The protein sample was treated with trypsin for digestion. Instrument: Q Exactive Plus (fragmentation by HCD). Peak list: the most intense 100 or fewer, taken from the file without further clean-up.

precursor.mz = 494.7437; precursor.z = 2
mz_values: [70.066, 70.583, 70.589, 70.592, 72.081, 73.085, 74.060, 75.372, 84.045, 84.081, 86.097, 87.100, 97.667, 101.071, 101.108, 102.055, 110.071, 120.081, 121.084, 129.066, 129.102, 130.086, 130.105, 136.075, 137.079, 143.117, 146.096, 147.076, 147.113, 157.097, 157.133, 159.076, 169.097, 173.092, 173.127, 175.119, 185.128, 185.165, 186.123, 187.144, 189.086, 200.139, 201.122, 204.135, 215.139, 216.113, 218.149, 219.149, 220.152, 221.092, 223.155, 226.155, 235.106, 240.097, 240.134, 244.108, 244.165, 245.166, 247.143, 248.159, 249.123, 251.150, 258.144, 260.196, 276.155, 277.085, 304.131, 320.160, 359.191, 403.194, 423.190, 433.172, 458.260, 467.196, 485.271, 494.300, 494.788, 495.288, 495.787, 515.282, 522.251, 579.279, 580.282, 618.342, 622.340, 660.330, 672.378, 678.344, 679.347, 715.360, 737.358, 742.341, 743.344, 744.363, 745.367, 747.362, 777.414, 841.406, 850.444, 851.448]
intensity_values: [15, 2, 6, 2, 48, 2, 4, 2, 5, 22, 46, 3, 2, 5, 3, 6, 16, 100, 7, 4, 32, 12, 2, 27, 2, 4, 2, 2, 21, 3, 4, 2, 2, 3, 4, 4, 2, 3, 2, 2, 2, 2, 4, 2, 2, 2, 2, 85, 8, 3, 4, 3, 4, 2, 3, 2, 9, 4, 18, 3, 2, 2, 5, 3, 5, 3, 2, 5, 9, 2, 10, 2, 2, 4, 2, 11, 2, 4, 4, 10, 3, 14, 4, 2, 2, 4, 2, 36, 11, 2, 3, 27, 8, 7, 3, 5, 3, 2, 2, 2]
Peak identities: 72.081 -> V immonium; 73.085 -> V immonium 13C; 84.045 -> E-H2O immonium; 84.081 -> K-NH3 immonium; 101.108 -> K immonium; 102.055 -> E immonium; 120.081 -> F immonium; 121.084 -> F immonium 13C; 129.102 -> y1-H2O; 130.086 -> y1-NH3; 130.105 -> y1-H2O 13C; 136.075 -> Y immonium; 137.079 -> Y immonium 13C; 147.113 -> y1; 157.097 -> int GV; 219.149 -> a2; 220.152 -> a2 13C; 221.092 -> int YG; 247.143 -> b2; 258.144 -> y2-H2O; 276.155 -> y2; 277.085 -> int M[Oxidation]E; 304.131 -> int GVM[Oxidation]; 320.160 -> int VYG; 359.191 -> y3-CH4SO; 423.190 -> y3; 433.172 -> int GVM[Oxidation]E; 458.260 -> y4-CH4SO; 467.196 -> int YGVM[Oxidation]; 515.282 -> y5-CH4SO; 579.279 -> y5; 580.282 -> y5 13C; 678.344 -> y6-CH4SO; 679.347 -> y6-CH4SO 13C; 742.341 -> y6; 743.344 -> y6 13C; 777.414 -> y7-CH4SO; 841.406 -> y7
ID: FVYGVM[Oxidation]EK 0.99
Modified residues: oxidation on M6
Formula: C46H69N9O13S
Theoretical neutral mass: 987.4736 Da
Mass error: -0.7 ppm
Matched intensity: 68%
Bonds covered: 6 of 7
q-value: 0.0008
Measured neutral mass: 987.473 Da
Residues the ladder does not order: G4-V5